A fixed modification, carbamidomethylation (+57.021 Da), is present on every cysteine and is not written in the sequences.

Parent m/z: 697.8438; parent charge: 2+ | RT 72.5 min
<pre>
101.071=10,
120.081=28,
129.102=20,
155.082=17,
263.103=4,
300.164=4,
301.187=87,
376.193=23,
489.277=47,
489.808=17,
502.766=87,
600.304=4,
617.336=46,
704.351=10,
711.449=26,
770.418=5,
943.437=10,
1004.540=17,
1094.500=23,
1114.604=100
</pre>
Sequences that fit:
1) GAFDPHNQLNPGK: 0.90
Modified residues: none | Elemental formula: C61H91N19O19 | Error: -0.6 ppm | Intensity explained: 50% | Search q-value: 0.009 | Source protein: D-2-hydroxyglutarate dehydrogenase (ydiJ, Q88EH0) | Residues: 520-532 | Species: Pseudomonas putida | Precursor neutral mass: 1393.673 Da
Interpreted peaks:
a2: 101.071
Imm-F: 120.081
y1-H2O: 129.102
PG internal: 155.082
FD internal: 263.103
y3: 301.187
y9 2+: 502.766
PHNQLN internal: 704.351
y7: 770.418
b10: 1094.500

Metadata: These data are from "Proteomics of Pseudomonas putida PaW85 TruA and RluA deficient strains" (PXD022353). This one is from Pseudomonas putida KT2440. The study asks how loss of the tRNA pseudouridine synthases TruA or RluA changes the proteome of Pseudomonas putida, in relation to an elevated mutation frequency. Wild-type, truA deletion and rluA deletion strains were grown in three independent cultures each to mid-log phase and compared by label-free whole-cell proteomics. Sample conditions: strain: PaW85 (KT2440 isogenic); material: whole cells; genotype: rluA deletion; medium: M9 glucose + casamino acids; time: mid-log phase. The peptides result from digestion with trypsin. Spectrometer: LTQ Orbitrap XL.